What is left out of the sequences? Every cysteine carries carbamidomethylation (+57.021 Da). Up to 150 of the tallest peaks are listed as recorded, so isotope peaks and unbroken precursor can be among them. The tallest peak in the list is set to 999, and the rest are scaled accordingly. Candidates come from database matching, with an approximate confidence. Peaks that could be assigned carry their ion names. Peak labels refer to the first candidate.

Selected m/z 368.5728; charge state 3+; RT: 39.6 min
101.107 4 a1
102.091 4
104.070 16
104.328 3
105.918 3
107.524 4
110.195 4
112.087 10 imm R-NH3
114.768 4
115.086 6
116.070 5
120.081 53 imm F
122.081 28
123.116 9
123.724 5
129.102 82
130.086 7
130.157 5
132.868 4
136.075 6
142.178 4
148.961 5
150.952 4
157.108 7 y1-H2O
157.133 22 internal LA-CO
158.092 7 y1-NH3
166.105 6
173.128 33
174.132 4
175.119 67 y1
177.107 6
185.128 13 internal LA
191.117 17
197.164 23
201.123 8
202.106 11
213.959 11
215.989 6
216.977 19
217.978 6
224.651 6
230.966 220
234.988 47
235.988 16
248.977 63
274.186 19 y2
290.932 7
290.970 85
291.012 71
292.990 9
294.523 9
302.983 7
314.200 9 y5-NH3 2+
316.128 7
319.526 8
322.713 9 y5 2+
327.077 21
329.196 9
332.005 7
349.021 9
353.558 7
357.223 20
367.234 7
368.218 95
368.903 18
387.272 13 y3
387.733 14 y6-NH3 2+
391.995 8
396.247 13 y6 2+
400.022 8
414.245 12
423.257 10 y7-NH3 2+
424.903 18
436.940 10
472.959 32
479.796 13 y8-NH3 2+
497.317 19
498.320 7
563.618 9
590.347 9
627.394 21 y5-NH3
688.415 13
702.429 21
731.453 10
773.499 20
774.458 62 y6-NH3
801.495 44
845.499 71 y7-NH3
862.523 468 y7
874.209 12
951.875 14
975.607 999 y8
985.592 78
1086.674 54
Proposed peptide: KLAFRTLVR
Assignment confidence: confident, 99%
Modifications: none
Monoisotopic mass: 1102.6975 Da
Error: -0.8 ppm
From protein: tRNA-dihydrouridine(20a/20b) synthase [NAD(P)+]-like (DUS4L, O95620)
Position in protein: 39-47
Taxon: Homo sapiens
Measured neutral mass: 1102.697 Da
Order taken from the database: R5-T6

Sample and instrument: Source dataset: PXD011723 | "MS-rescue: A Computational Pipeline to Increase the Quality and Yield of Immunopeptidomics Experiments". Organism: Homo sapiens. Experimental condition: strain: Jurkat; material: cells; health: T-cell acute lymphoblastic leukemia; treatment: lysis with sodium deoxycholate; dose: 0.25% (w/v); extract: HLA class I immunoprecipitation (W6/32); fraction: pooled odd fractions. A protease was not used on the sample before the peptides were measured. Instrument = Orbitrap Fusion Lumos.